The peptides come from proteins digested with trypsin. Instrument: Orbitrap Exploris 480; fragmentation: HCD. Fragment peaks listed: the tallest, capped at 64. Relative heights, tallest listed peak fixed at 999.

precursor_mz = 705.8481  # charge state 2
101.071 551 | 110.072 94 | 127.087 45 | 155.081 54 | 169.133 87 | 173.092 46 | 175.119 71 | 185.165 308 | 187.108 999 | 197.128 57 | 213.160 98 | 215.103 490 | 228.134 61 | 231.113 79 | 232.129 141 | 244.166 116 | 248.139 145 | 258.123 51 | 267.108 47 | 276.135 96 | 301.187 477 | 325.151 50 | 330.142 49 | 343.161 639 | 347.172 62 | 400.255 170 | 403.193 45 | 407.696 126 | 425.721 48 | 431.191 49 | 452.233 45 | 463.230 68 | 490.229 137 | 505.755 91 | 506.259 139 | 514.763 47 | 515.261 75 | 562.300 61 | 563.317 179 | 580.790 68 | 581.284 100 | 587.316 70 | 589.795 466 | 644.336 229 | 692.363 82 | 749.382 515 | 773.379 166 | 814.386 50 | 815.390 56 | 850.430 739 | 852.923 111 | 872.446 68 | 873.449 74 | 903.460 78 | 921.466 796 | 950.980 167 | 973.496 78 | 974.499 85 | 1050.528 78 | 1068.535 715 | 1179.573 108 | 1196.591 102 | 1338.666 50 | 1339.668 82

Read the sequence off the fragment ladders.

Converting the precursor at m/z 705.8481 (2+) to neutral mass gives 1409.682 Da.

y ladder (C-terminus first), start = water + proton (19.018):
y2 244.166: +225.148 = a gap that fits K + P (order open)
y3 301.187: +57.021 = G
y4 400.255: +99.068 = V
y5 563.317: +163.062 = Y
y6 692.363: +129.046 = E
y7 749.382: +57.019 = G
y8 850.430: +101.048 = T
y9 921.466: +71.036 = A
y10 1068.535: +147.069 = F
y11 1196.591: +128.056 = Q
Whole peptide (MH+) minus the last y ion: 214.10 = a gap that fits D + V (order open)

b ions, from the N-terminus, starting at a proton (1.007):
b2 215.103: +214.096 = a gap that fits D + V (order open)
b3 343.161: +128.058 = Q
b4 490.229: +147.068 = F

That gives <gap 214.096>QFATGEYVG<gap 225.148>; these steps do not settle the rest.

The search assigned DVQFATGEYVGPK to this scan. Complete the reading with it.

DV weighs 214.095, for the gap of 214.096.
PK weighs 225.148, for the gap of 225.148.
Whole peptide: calculated 1409.683 Da, measured 1409.682.

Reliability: 0.99
Peak assignments: imm. Q 101.071; internal-GP-CO 127.087; internal-GP 155.081; internal-AT 173.092; a2 187.108; b2 215.103; internal-VQ 228.134; y2 244.166; internal-QF-CO 248.139; internal-QF 276.135; y3 301.187; b3-H2O 325.151; b3 343.161; internal-QFA 347.172; y4 400.255; y8^2+ 425.721; y9-H2O^2+ 452.233; b4 490.229; y5 563.317; y11-H2O^2+ 589.795; y6 692.363; y7 749.382; y8 850.430; y9-H2O 903.460; y9 921.466; y10-H2O 1050.528; y10 1068.535; y11-NH3 1179.573; y11 1196.591
Probably mixed in: IVPVHEVHDLTVEGPSVER/3 at m/z 704.71, with y1 175.119; b2 213.160; y5 587.316; y6 644.336; y7 773.379; y8 872.446; y9 973.496; y12 1338.666